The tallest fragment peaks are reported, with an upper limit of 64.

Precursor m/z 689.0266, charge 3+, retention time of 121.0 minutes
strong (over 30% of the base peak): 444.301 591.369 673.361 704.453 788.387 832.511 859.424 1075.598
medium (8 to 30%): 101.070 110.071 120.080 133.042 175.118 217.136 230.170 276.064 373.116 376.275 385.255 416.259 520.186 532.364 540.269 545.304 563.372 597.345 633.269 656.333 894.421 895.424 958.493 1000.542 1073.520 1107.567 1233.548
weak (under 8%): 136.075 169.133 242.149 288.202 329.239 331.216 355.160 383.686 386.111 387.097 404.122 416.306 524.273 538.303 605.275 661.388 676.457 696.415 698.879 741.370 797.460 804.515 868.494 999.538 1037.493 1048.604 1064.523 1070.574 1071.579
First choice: (tmt)-TLFIQC(cam)DVADQEQLR
Match probability: 99%
PTMs: a TMT 6/10/11-plex tag on the N-terminus and carbamidomethylation on C6; Molecular formula: C86[13C]4H146N23[15N]O29S; Monoisotopic mass: 2064.0513 Da; Matched intensity: 67%; Protein: 15-hydroxyprostaglandin dehydrogenase [NAD(+)] (HIBADH, A0ABI7WT88); Neutral mass: 2064.058 Da; Residues whose order the peaks leave open: none
Assignments: 591.369 -> b3; 859.424 -> y7; 704.453 -> b4; 788.387 -> y6; 673.361 -> y5; 444.301 -> b2; 832.511 -> b5; 1107.567 -> b7; 230.170 -> cleaved tag; 958.493 -> y8; 175.118 -> y1; 1073.520 -> y9; 276.064 -> internal C(cam)D; 120.080 -> imm F; 1233.548 -> y10; 133.042 -> imm C(cam); 563.372 -> a3; 545.304 -> y4; 101.070 -> imm Q; 656.333 -> y5-NH3; 416.259 -> y3; 288.202 -> y2; 331.216 -> b1; 676.457 -> a4; 404.122 -> internal QC(cam)D; 416.306 -> a2; 242.149 -> internal IQ; 804.515 -> a5
Probable co-eluting peptide: (tmt)-YM(ox)PEQVAMATVTALHR [z=3] - 540.269 -> b2; 597.345 -> y5; 696.415 -> y6; 797.460 -> y7; 868.494 -> y8; 894.421 -> b5; 999.538 -> y9; 1064.523 -> b7; 1070.574 -> y10

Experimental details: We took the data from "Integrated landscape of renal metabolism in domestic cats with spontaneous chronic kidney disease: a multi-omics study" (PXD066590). organism=Felis catus. The sample: material: kidney cortex. Peptides were produced with trypsin as the protease. Spectra were acquired on Orbitrap Fusion Lumos.